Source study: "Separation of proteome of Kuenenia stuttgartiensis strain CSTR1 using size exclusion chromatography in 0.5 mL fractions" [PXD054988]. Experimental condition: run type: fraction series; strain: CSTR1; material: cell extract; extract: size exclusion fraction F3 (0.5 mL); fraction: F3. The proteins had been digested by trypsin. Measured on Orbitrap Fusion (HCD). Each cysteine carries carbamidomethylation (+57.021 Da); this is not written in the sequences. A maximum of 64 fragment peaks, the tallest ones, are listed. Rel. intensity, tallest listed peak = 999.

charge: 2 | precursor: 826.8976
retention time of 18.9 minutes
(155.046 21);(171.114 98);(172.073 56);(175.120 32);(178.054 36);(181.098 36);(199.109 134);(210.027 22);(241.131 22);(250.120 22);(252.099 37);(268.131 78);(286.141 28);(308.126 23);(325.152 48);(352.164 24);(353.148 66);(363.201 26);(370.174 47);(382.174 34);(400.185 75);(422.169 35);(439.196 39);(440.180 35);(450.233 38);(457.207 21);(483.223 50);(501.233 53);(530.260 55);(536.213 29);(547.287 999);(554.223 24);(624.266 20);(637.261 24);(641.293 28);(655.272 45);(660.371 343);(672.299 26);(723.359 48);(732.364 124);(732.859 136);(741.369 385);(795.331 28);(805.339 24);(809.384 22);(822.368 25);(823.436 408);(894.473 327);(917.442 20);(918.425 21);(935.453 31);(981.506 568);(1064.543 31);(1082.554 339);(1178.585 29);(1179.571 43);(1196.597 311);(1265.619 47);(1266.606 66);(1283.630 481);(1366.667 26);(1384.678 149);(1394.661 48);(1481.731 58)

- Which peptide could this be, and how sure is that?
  {"GNPTSNTSAYLPSSTR": "99%"}

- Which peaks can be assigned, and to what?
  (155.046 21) b2-NH3;(171.114 98) int. PT-CO;(172.073 56) b2;(175.120 32) y1;(178.054 36) unassigned;(181.098 36) int. PT-H2O;(199.109 134) int. PT;(210.027 22) unassigned;(241.131 22) a3;(250.120 22) unassigned;(252.099 37) b3-NH3;(268.131 78) int. PTS-H2O;(286.141 28) int. PTS;(308.126 23) unassigned;(325.152 48) unassigned;(352.164 24) b4-H2O;(353.148 66) b4-NH3;(363.201 26) y3;(370.174 47) b4;(382.174 34) unassigned;(400.185 75) int. NPTS;(422.169 35) unassigned;(439.196 39) b5-H2O;(440.180 35) b5-NH3;(450.233 38) y4;(457.207 21) b5;(483.223 50) unassigned;(501.233 53) int. PTSNT;(530.260 55) y5-NH3;(536.213 29) unassigned;(547.287 999) y5;(554.223 24) b6-NH3;(624.266 20) unassigned;(637.261 24) unassigned;(641.293 28) unassigned;(655.272 45) b7-NH3;(660.371 343) y6;(672.299 26) b7;(723.359 48) unassigned;(732.364 124) y14-H2O^2;(732.859 136) y14-NH3^2;(741.369 385) y14^2;(795.331 28) unassigned;(805.339 24) unassigned;(809.384 22) unassigned;(822.368 25) unassigned;(823.436 408) y7;(894.473 327) y8;(917.442 20) unassigned;(918.425 21) unassigned;(935.453 31) unassigned;(981.506 568) y9;(1064.543 31) y10-H2O;(1082.554 339) y10;(1178.585 29) y11-H2O;(1179.571 43) y11-NH3;(1196.597 311) y11;(1265.619 47) y12-H2O;(1266.606 66) y12-NH3;(1283.630 481) y12;(1366.667 26) y13-H2O;(1384.678 149) y13;(1394.661 48) unassigned;(1481.731 58) y14

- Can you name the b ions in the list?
  b2, b4, b5 and b7.

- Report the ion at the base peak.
  Peak m/z 547.287 -> y5: the last 5 residues (PSSTR), charge 1+.

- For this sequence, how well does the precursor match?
  Calculated m/z 826.8974 implies an error of +0.3 ppm.

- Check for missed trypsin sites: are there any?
  The peptide contains none.